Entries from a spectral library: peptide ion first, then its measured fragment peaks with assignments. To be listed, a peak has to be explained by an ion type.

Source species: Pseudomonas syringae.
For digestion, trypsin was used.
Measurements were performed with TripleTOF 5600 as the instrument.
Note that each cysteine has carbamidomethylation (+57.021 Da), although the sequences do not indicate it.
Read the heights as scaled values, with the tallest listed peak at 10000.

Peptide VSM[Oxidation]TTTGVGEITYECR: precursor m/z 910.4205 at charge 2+
<pre>
318.117=1206 y2-NH3
335.148=2982 y2
435.198=2193 b4
464.193=3311 y3
518.229=2108 b5-H2O
536.245=1485 b5
619.281=1667 b6-H2O
627.267=2442 y4
676.300=1976 b7-H2O
694.299=1316 b7
728.298=2105 y5
775.372=2004 b8-H2O
793.388=987 b8
841.393=4481 y6
901.402=1886 prec-H2O^2
970.442=3540 y7
979.425=1455 b10
1027.453=9735 y8
1092.529=1236 b11
1126.526=6558 y9
1183.529=10000 y10
1284.584=4450 y11
1385.643=5394 y12
1486.688=3639 y13
1633.750=1248 y14
</pre>
Reliability: 99%

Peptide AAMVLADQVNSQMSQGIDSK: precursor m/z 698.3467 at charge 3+
<pre>
104.053=3072 imm M
234.145=3072 y2
274.121=5530 b3
345.199=2458 a4
349.173=3686 y3
373.184=5093 b4
486.280=4472 b5
519.282=6312 y5
557.321=3858 b6
647.338=4465 y6
734.364=10000 y7
860.915=3237 y16^2
865.408=10000 y8
1080.486=4028 y10
1228.596=4300 b12
</pre>
Reliability: 99%

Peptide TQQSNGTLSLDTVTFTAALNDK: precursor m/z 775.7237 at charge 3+
<pre>
201.124=346 int(LS)
230.113=1359 b2
262.139=623 y2
316.149=656 int(SLD)
358.171=520 b3
359.156=576 y3-NH3
376.183=2037 y3
417.193=439 int(SLDT)
489.266=1705 y4
560.302=1843 y5
631.336=2917 y6
699.302=494 b7-H2O
717.308=529 b7
732.385=3809 y7
812.380=496 b8-H2O
830.388=846 b8
879.450=3918 y8
899.415=1471 b9-H2O
917.432=319 b9
962.487=655 y9-H2O
980.506=10000 y9
1012.502=608 b10-H2O
1079.561=919 y10
1145.538=659 b11
1180.612=709 y11
1228.569=1004 b12-H2O
1246.596=930 b12
1277.637=584 y12-H2O
1295.656=1334 y12
1327.645=609 b13-H2O
1428.687=439 b14-H2O
1446.696=365 b14
</pre>
Reliability: 99%